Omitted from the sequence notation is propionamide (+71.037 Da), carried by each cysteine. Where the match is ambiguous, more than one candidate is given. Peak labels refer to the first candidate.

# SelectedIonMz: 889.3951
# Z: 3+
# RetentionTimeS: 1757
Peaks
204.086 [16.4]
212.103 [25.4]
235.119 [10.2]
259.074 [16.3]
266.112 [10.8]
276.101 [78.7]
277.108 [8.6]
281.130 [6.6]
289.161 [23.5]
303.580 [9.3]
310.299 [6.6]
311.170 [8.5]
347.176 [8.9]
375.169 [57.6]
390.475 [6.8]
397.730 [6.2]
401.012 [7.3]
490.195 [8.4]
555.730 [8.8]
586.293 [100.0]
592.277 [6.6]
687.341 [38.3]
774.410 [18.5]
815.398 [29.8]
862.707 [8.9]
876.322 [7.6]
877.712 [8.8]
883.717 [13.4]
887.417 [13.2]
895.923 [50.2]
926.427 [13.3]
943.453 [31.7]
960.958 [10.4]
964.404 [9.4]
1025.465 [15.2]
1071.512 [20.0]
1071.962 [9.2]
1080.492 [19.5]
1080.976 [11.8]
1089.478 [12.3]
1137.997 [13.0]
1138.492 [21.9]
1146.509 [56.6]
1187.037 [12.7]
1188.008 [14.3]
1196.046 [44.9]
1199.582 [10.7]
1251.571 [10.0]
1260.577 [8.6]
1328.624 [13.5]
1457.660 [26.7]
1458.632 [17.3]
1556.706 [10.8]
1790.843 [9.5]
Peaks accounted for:
| m/z | ion |
|---|---|
| 586.293 | y5 |
| 276.101 | b2 |
| 375.169 | b3 |
| 1146.509 | y19^2 |
| 895.923 | y15^2 |
| 1196.046 | y20^2 |
| 687.341 | y6 |
| 943.453 | y8 |
| 815.398 | y7 |
| 1457.660 | y12 |
| 212.103 | b2-CH4SO |
| 289.161 | y2 |
| 1138.492 | y19-NH3^2+i |
| 1071.512 | y9 |
| 1080.492 | y18-NH3^2 |
| 259.074 | b2-NH3 |
| 1328.624 | y11 |
| 883.717 | precursor-NH3^3 |
| 926.427 | y8-NH3 |
| 887.417 | y15-NH3^2 |
| 1137.997 | y19-NH3^2 |
| 1187.037 | y20-H2O^2 |
| 1089.478 | b18^2 |
| 1080.976 | b18-NH3^2 |
| 1556.706 | y13 |
| 1199.582 | y10 |
| 235.119 | PH internal |
| 1251.571 | y21-NH3^2 |
| 1790.843 | y15 |
| 347.176 | a3 |
| 555.730 | b9^2 |
| 311.170 | b3-CH4SO |
| 490.195 | b4 |
Top hit: M[+15.9949]QVDQEEPHVEEQQQQTPAENR
Estimated confidence: 0.99
Next best: none
Modifications: oxidation on M1; Chemical formula: C107H168N34O44S; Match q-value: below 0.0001; Protein's organism: Bos taurus; Precursor neutral mass: 2665.163 Da; Residues whose order the peaks leave open: M1-Q2, Q5-E7, P8-H9, A19-E20, N21-R22

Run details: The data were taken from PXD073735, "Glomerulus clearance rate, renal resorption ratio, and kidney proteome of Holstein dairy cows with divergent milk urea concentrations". The sample originates from Bos taurus. Sample conditions: strain: German Holstein; material: kidney cortex and medulla; medium: total mixed ration, 15% crude protein. Proteins were subjected to digestion with trypsin. Mass spectrometer: Q Exactive HF.